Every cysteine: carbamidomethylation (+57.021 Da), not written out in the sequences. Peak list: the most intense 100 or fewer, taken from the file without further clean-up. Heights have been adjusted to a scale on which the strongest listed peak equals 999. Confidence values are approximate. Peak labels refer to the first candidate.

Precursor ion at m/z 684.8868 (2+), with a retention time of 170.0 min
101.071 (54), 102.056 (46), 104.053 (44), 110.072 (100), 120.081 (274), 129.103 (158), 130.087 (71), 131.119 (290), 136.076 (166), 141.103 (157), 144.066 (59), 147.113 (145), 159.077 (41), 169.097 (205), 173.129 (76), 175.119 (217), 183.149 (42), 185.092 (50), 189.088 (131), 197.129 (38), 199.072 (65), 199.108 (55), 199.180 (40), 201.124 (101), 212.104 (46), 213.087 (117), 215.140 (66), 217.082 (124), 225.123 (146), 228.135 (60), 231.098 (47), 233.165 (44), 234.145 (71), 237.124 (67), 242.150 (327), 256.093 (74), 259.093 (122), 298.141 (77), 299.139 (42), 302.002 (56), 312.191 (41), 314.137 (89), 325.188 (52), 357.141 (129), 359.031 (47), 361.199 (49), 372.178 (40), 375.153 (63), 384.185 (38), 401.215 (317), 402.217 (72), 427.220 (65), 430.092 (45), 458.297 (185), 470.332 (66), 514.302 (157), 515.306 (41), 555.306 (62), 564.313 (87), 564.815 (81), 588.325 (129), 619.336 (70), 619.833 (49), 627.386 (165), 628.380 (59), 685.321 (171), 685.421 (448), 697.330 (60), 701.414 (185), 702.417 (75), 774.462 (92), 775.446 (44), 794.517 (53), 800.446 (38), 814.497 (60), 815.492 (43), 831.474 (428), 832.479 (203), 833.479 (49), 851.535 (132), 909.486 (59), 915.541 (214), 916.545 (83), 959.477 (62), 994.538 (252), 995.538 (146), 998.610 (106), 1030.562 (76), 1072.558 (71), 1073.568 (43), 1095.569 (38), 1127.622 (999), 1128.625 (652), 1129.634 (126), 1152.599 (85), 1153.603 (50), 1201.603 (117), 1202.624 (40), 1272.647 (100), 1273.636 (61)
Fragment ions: 101.07 [imm(Q)] | 175.12 [y(1)] | 225.12 [b(2)-NH3] | 242.15 [b(2)] | 314.14 [int PDT] | 361.20 [y(2)] | 427.22 [int PDTI] | 555.31 [y(9)-H2O 2+] | 564.31 [y(9) 2+] | 564.82 [y(9) 2+ isotope] | 588.33 [y(4)] | 619.34 [y(10)-H2O 2+] | 619.83 [y(10)-H2O 2+ isotope] | 701.41 [y(5)] | 702.42 [y(5) isotope] | 814.50 [y(6)] | 915.54 [y(7)] | 916.55 [y(7) isotope] | 1030.56 [y(8)] | 1127.62 [y(9)] | 1128.63 [y(9) isotope] | 1129.63 [y(9) 2nd isotope]
Proposed peptide: IQPDTIIQVWR
Assignment confidence: 0.99
Modifications: none
Chemical formula: C63H101N17O17
Calculated mass: 1367.7561 Da
Intensity explained: 33%
Protein: Beta-hexosaminidase subunit alpha (HEXA, P06865)
Species: Homo sapiens
Order taken from the database: I1-Q2, Q8-V9

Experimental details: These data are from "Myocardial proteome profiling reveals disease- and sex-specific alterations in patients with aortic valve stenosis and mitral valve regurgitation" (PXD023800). Sample organism: Homo sapiens. The sample: run type: pooled QC; method: Q Exactive HF-X, label-free data-dependent acquisition, unfractionated. The proteins had been digested by trypsin. Precursor fragmentation: HCD.